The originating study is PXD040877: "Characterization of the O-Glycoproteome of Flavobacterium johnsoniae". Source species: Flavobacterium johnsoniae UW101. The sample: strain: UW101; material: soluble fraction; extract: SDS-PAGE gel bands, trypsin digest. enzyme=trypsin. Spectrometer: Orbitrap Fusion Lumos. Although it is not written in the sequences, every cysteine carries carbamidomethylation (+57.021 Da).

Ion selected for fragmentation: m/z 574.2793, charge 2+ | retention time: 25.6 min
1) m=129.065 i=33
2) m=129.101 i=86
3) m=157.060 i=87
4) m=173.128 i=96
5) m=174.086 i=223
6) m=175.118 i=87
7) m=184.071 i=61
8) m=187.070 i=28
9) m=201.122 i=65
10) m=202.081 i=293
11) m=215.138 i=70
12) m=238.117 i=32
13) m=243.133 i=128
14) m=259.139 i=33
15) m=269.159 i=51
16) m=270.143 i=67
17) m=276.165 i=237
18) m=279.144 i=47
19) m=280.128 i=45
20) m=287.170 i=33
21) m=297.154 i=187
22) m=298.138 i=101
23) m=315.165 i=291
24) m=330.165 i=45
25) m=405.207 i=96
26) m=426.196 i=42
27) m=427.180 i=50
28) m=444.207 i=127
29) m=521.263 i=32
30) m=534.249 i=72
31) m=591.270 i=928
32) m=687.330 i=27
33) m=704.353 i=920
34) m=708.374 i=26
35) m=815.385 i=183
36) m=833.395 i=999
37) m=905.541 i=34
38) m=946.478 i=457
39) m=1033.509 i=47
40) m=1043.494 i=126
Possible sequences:
  NSLEIGEETR [99%]
Calculated monoisotopic mass: 1146.5517 Da
Precursor error: -6.6 ppm
Share of listed intensity explained: 90%
Bonds covered: 9 of 9
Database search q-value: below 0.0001
Identified fragments: SL-CO internal 173.128, a2 174.086, y1 175.118, b2-H2O 184.071, GE internal 187.070, SL internal 201.122, b2 202.081, LE-CO internal 215.138, LE internal 243.133, y2-NH3 259.139, y2 276.165, a3 287.170, b3-H2O 297.154, b3-NH3 298.138, b3 315.165, SLE internal 330.165, y3 405.207, b4-H2O 426.196, b4-NH3 427.180, b4 444.207, y4 534.249, y5 591.270, y6-NH3 687.330, y6 704.353, y7-H2O 815.385, y7 833.395, y8 946.478, y9 1033.509